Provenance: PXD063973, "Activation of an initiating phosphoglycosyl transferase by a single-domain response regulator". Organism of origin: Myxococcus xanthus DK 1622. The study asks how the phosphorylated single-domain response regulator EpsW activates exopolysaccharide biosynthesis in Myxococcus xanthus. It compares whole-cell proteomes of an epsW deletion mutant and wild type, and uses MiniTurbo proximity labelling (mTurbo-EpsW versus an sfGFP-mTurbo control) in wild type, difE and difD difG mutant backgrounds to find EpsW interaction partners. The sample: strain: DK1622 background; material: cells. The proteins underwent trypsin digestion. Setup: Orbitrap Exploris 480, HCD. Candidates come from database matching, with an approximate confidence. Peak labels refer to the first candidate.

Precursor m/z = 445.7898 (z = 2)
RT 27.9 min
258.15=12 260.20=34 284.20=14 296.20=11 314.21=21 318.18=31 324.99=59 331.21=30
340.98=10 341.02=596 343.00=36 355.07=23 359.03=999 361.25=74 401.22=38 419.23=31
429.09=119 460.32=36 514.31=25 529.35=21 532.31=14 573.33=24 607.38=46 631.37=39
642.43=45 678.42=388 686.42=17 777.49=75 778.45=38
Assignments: y2 +LK (260.20) | y3 +T (361.25) | y4 +V (460.32) | y5 +F (607.38) | y6 +A (678.42) | y7 +V (777.49) | b3 +LVA (284.20) | internal VTL-H2O (296.20) | internal VTL (314.21) | internal VAF (318.18) | internal AFVT (419.23)
Putative peptide: LVAFVTLK (very high)
Mods: none
Calculated monoisotopic mass: 889.5637 Da
Mass error: +1.5 ppm
Matched intensity: 26%
Cleavages seen: 6 of 7
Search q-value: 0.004
Species: Myxococcus xanthus
Order not fixed by the main ion series: L7-K8